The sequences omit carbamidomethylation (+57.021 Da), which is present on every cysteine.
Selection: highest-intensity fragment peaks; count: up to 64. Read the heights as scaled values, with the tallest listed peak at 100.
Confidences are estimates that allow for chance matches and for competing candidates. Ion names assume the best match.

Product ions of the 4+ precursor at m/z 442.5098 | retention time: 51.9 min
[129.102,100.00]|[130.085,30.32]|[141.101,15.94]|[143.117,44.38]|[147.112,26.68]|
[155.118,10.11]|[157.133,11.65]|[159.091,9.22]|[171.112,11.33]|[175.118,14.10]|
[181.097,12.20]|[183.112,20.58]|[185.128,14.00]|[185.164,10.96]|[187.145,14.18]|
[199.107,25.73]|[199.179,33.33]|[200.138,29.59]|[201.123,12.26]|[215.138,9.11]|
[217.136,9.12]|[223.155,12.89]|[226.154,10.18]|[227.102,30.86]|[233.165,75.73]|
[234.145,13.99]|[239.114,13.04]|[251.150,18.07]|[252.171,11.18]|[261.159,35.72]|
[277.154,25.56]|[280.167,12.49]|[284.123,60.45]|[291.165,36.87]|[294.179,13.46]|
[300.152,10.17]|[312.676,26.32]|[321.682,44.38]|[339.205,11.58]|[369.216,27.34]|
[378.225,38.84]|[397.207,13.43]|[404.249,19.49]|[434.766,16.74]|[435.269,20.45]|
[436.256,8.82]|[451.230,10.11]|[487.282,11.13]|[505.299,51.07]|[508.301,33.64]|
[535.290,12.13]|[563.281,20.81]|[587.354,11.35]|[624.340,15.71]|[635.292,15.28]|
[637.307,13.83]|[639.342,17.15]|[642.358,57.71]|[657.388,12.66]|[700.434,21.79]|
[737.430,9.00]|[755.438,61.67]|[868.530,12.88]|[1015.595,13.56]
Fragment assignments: y1 +K (147.11), y2 +S (234.15), y3 +G (291.17), y4 +I (404.25), y5 +T (505.30), y6 +H (642.36), y6(2+) (321.68), y7 +L (755.44), y7(2+) (378.23), y8 +L (868.53), y8(2+) (434.77), y9 +F (1015.60), y9(2+) (508.30), y9(3+) (339.21), b6 (639.34), y1-H2O (129.10), y1-NH3 (130.09), y5-H2O (487.28), y6-H2O (624.34), y6-H2O(2+) (312.68), y7-H2O (737.43), y7-H2O(2+) (369.22), b4-H2O (435.27), b4-NH3 (436.26), a2 (200.14), internal GI-CO (143.12), internal GI (171.11), internal TI-CO (187.15), internal PE-CO (199.11), internal TI (215.14), internal LH-CO (223.16), internal KP (226.15), internal PE (227.10), internal IF-CO (233.17), internal HT (239.11), internal LH (251.15), internal IF (261.16), internal PEG (284.12), internal EGI (300.15), internal PEGI (397.21)
Suggested sequence: NLKPEGIFLLHTIGSK
Certainty: very high, 99%
PTMs: none; Theoretical neutral mass: 1766.0091 Da; Error: +0.6 ppm; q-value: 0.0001; Order not shown by the fragments: N1-G6

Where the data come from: The material is from Escherichia coli. Digestion: trypsin. Instrument: Q Exactive, HCD.